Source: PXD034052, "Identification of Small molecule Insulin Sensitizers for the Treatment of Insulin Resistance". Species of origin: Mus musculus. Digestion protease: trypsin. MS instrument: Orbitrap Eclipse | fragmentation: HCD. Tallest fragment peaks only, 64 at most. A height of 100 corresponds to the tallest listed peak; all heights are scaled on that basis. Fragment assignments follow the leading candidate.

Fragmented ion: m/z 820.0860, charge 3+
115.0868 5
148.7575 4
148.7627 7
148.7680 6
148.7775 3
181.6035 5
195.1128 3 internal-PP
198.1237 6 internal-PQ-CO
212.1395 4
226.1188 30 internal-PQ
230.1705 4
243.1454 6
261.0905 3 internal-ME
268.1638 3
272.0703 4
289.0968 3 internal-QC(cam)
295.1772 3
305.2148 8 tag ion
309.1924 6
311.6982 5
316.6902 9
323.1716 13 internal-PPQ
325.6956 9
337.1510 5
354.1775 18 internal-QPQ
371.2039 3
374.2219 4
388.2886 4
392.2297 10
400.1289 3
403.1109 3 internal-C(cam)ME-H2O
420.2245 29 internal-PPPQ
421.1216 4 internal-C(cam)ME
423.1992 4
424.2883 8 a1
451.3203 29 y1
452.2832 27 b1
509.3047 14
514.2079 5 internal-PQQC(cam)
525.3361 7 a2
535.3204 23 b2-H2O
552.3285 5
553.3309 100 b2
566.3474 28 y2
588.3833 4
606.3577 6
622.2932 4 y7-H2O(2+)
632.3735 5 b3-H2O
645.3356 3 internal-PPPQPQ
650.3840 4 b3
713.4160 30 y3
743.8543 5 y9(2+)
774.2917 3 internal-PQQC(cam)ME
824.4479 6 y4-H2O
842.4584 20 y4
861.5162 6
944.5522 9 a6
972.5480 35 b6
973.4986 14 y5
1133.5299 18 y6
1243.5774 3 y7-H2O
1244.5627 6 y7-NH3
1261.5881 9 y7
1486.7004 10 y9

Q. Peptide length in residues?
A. 15 residues.

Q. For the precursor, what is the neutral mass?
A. 2457.236 Da. Working: subtract the proton mass 1.00728 from the m/z, then multiply by 3.

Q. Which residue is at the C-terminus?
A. K, lysine.

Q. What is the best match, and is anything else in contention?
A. (tmtpro)-FTPPPQPQQC(cam)MEFDK(tmtpro) (very high)

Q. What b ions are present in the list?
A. b1, b2, b3 and b6.